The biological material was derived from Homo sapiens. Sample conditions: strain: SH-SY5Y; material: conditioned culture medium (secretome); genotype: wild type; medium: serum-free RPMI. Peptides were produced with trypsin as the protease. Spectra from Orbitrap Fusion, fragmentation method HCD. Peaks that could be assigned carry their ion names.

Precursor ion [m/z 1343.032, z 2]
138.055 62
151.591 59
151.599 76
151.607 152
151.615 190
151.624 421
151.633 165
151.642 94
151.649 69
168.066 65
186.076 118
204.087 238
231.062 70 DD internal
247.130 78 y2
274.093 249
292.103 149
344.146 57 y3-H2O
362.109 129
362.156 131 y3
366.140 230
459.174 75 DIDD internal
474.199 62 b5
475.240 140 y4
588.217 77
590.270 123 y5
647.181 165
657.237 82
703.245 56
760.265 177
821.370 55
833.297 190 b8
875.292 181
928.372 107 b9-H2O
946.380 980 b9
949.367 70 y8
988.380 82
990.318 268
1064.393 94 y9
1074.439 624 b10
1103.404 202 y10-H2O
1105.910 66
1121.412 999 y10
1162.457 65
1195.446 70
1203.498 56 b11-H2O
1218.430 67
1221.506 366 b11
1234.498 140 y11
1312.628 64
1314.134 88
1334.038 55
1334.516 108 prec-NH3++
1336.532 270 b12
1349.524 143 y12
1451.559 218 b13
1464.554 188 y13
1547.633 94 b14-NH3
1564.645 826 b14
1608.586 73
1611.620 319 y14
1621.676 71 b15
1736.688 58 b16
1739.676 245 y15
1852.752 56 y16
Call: FGPGDDDEIQFDDIGDDDEDIDDI - 99%
Modified residues: none
Chemical formula: C112H157N25O52
Theoretical neutral mass: 2684.0409 Da
Explained intensity: 63%
Cleavages seen: 14 of 23
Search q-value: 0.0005
Observed mass: 2684.049 Da
Order not fixed by the main ion series: F1-D5, D6-E8, D17-E19, D23-I24